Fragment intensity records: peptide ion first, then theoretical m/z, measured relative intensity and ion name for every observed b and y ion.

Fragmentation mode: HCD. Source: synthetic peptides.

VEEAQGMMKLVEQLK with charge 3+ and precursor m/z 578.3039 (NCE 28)
147.113	4	y(1)
229.118	32	b(2)
260.197	4	y(2)
358.161	4	b(3)
388.255	3	y(3)
494.797	1	y(8) 2+
517.298	5	y(4)
588.828	10	y(10) 2+
616.366	5	y(5)
652.857	9	y(11) 2+
688.375	26	y(12) 2+
729.451	6	y(6)
752.897	100	y(13) 2+
817.418	55	y(14) 2+
857.545	3	y(7)
988.586	3	y(8)
1117.538	2	b(10)
1119.626	1	y(9)
1176.648	5	y(10)

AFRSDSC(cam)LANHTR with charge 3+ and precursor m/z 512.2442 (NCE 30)
175.119	14	y(1)
207.116	11	y(3) 2+
219.113	3	b(2)
264.138	6	y(4) 2+
276.167	18	y(2)
299.656	15	y(5) 2+
332.656	6	b(6) 2+
356.198	6	y(6) 2+
412.671	15	b(7) 2+
413.226	26	y(3)
436.214	3	y(7) 2+
469.213	6	b(8) 2+
479.730	12	y(8) 2+
527.268	80	y(4)
577.273	20	b(5)
598.306	100	y(5)
630.283	3	b(11) 2+
658.810	6	y(11) 2+
664.305	28	b(6)
711.390	29	y(6)
732.344	5	y(12) 2+
824.336	68	b(7)
871.420	3	y(7)
937.420	20	b(8)
1008.457	8	b(9)
1122.500	8	b(10)

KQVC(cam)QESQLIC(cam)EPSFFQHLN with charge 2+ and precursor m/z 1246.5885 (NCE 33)
246.145	9	y(2)
257.161	16	b(2)
356.229	40	b(3)
383.204	99	y(3)
511.262	22	y(4)
516.260	19	b(4)
644.318	16	b(5)
658.331	25	y(5)
773.361	30	b(6)
805.399	10	y(6)
860.393	12	b(7)
988.452	43	b(8)
989.484	100	y(8)
1101.536	75	b(9)
1118.526	20	y(9)
1124.020	14	b(18) 2+
1180.562	13	b(19) 2+
1214.620	50	b(10)
1278.557	23	y(10)
1374.650	11	b(11)
1391.641	10	y(11)

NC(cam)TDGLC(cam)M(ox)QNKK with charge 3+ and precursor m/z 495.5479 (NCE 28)
147.113	6	y(1)
275.081	19	b(2)
332.676	5	y(5) 2+
389.251	3	y(3)
412.691	18	y(6) 2+
469.233	6	y(7) 2+
497.744	39	y(8) 2+
555.258	55	y(9) 2+
605.781	100	y(10) 2+
664.345	3	y(5)
685.797	33	y(11) 2+
824.375	10	y(6)

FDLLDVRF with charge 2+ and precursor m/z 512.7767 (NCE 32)
166.086	23	y(1)
263.103	62	b(2)
322.187	8	y(2)
376.187	17	b(3)
421.256	100	y(3)
536.283	73	y(4)
649.367	64	y(5)
762.451	80	y(6)
859.467	3	b(7)
877.478	47	y(7)

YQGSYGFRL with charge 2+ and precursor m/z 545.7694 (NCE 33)
132.102	4	y(1)
288.203	1	y(2)
292.129	14	b(2)
349.151	3	b(3)
435.271	3	y(3)
492.293	14	y(4)
655.356	12	y(5)
742.388	10	y(6)
799.410	100	y(7)
927.468	9	y(8)

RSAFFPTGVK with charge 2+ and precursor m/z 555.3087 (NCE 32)
147.113	69	y(1)
246.181	15	y(2)
303.203	27	y(3)
305.161	5	b(5) 2+
315.178	2	b(3)
353.687	6	b(6) 2+
404.250	5	y(4)
432.722	2	b(8) 2+
462.246	16	b(4)
501.303	33	y(5)
609.314	94	b(5)
648.372	6	y(6)
706.367	2	b(6)
795.440	2	y(7)
807.415	21	b(7)
864.436	100	b(8)
866.477	4	y(8)
953.509	10	y(9)
963.505	57	b(9)

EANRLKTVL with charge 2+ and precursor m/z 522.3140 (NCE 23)
132.102	4	y(1)
201.087	10	b(2)
231.170	22	y(2)
332.218	10	y(3)
356.709	3	b(6) 2+
407.233	22	b(7) 2+
422.274	2	y(7) 2+
456.767	100	b(8) 2+
457.793	11	y(8) 2+
460.313	5	y(4)
471.231	5	b(4)
573.397	2	y(5)
584.315	9	b(5)
712.410	46	b(6)
813.458	17	b(7)
843.541	3	y(7)
912.526	2	b(8)

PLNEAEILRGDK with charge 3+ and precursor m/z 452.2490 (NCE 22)
147.113	5	y(1)
211.144	14	b(2)
325.187	4	b(3)
351.219	6	y(6) 2+
451.259	9	y(8) 2+
454.230	6	b(4)
475.262	2	y(4)
515.780	7	y(9) 2+
525.267	2	b(5)
572.801	100	y(10) 2+
588.346	5	y(5)
604.817	16	b(11) 2+
629.344	52	y(11) 2+
654.309	6	b(6)
701.430	3	y(6)
830.473	2	y(7)
901.510	3	y(8)

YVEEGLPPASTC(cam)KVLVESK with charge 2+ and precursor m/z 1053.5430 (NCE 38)
147.113	11	y(1)
234.145	61	y(2)
263.139	57	b(2)
363.187	28	y(3)
392.182	26	b(3)
462.256	12	y(4)
575.340	25	y(5)
578.246	25	b(5)
659.855	41	y(12) 2+
674.408	19	y(6)
691.330	8	b(6)
708.382	96	y(13) 2+
962.534	10	y(8)
1150.614	10	y(10)
1318.703	33	y(12)
1415.756	100	y(13)

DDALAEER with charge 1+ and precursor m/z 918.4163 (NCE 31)
175.119	42	y(1)
231.061	4	b(2)
302.098	25	b(3)
304.162	32	y(2)
415.182	10	b(4)
486.219	11	b(5)
688.362	100	y(6)
803.389	48	y(7)

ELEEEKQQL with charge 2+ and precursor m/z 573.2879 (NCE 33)
132.102	33	y(1)
243.134	100	b(2)
260.160	12	y(2)
372.177	9	b(3)
388.219	14	y(3)
452.225	2	y(7) 2+
501.219	2	b(4)
516.314	49	y(4)
645.357	35	y(5)
774.399	47	y(6)
886.415	47	b(7)
903.442	63	y(7)
1014.474	5	b(8)
1016.526	2	y(8)

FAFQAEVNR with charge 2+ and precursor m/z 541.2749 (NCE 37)
175.119	17	y(1)
219.113	41	b(2)
289.162	10	y(2)
366.181	4	b(3)
388.230	21	y(3)
517.273	26	y(4)
588.310	100	y(5)
716.369	48	y(6)
863.437	46	y(7)
934.474	16	y(8)